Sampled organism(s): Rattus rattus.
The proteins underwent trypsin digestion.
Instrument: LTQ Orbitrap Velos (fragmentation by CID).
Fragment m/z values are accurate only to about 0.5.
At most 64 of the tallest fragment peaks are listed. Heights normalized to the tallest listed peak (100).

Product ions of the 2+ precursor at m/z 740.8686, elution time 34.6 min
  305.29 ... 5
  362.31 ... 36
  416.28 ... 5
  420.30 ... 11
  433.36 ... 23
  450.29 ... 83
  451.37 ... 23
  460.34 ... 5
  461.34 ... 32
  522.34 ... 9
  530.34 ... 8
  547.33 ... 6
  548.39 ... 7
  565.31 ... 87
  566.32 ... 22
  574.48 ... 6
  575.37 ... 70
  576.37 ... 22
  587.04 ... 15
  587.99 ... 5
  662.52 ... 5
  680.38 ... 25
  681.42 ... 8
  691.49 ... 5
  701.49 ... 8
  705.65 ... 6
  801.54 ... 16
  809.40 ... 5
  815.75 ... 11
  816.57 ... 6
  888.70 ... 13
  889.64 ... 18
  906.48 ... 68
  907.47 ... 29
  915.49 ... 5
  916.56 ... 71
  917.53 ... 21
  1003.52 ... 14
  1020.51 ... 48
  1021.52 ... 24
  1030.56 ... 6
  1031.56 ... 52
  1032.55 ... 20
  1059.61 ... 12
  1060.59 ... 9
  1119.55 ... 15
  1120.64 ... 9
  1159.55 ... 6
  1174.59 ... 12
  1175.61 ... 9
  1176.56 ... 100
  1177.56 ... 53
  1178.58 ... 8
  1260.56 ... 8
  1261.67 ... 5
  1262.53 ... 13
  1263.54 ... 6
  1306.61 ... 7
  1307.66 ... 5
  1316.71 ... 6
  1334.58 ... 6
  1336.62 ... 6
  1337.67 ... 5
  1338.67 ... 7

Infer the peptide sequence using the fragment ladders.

Neutral mass 1479.723 Da (precursor m/z 740.8686, 2+).

y ions in order from the C-terminus, measured from water plus a proton (19.018):
y(n) 450.29: +431.27 = unidentified residues
y(n) 565.31: +115.02 = D
y(n) 680.38: +115.07 = D
y(n) 809.40: +129.02 = E
y(n) 906.48: +97.08 = P
y(n) 1020.51: +114.03 = N
y(n) 1119.55: +99.04 = V
Remaining mass between the last y ion and MH+: 361.18 = G with the terminal +304.21

b fragments, read from the N-terminus, starting with one proton (1.007):
b1 362.31: +361.30 = G with the terminal +304.21
b2 461.34: +99.03 = V
b3 575.37: +114.03 = N
b5 801.54: +226.17 = a gap that may be E + P, or L/I + L/I (this step gives no order)
b6 916.56: +115.02 = D
b7 1031.56: +115.00 = D
b9 1306.61: +275.05 = a gap that may be C(+57.02) + D, or F + Q, or M(+15.99) + Q (this step gives no order)
From the end of the b ladder to the whole peptide (MH+, less water): 156.11 = R

Result: (+304.21)-GVNPEDD<275.05>R, incomplete where a mass is shown.

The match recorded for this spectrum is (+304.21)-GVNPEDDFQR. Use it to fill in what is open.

FQ weighs 275.127, for the gap of 275.05.
Peptide mass: 1479.726 Da (calculated).

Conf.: 99%
Marked peaks:
y_3	450.29
y_4	565.31
y_5	680.38
y_6	809.40
y_7	906.48
y_8	1020.51
y_9	1119.55
b_1	362.31
b_2	461.34
b_3	575.37
b_5	801.54
b_6	916.56
b_7	1031.56
b_9	1306.61
y_4-NH3	548.39
a_2	433.36
y_8-NH3 or a_7	1003.52
y_3 isotope	451.37
y_4 isotope	566.32
b_3 isotope	576.37
y_5 isotope	681.42
y_7 isotope	907.47
b_6 isotope	917.53
y_8 isotope	1021.52
b_7 isotope	1032.55
y_9 isotope	1120.64
b_9 isotope	1307.66